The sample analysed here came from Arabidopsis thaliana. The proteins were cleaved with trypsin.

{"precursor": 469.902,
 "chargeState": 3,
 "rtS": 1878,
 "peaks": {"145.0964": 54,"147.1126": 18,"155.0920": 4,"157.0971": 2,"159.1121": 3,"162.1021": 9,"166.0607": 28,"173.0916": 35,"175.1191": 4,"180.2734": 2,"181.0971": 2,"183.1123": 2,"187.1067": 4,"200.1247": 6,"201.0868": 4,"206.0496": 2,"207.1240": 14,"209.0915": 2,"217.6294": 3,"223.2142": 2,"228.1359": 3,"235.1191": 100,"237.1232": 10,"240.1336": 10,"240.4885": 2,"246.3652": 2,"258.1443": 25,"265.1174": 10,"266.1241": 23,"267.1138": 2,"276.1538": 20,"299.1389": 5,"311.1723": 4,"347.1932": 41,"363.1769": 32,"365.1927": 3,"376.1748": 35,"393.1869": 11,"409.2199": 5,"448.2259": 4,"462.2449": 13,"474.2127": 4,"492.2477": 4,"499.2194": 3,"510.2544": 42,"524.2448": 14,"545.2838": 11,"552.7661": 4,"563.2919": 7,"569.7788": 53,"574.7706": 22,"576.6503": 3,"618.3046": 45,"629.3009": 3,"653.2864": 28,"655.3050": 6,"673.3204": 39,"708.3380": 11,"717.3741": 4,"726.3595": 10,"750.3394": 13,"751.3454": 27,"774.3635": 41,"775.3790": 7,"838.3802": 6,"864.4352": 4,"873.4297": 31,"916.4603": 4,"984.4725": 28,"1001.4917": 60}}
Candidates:
* ATPHQVTYYAEK | 99%
Calculated mass: 1406.6830 Da; Matched intensity: 71%; Bonds covered: 10 of 11; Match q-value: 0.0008
Marked peaks:
a2	145.0964
y1	147.1126
b2	173.0916
internal AE	201.0868
internal PH-CO	207.1240
internal QV	228.1359
internal PH	235.1191
internal TY-CO	237.1232
y2-H2O	258.1443
internal TY	265.1174
internal HQ	266.1241
y2	276.1538
y3	347.1932
internal PHQ	363.1769
internal HQV	365.1927
internal PHQV	462.2449
y4-H2O	492.2477
internal TYYA	499.2194
y4	510.2544
internal PHQVT	563.2919
y9++	569.7788
y10++	618.3046
y5-H2O	655.3050
y5	673.3204
internal PHQVTY	726.3595
y6	774.3635
y7	873.4297
y8-NH3	984.4725
y8	1001.4917
Probably co-isolated: VSPEDAYR/2 at m/z 468.72, with y1 175.1191, b2 187.1067, y3 409.2199, y4 524.2448, y5 653.2864, y6 750.3394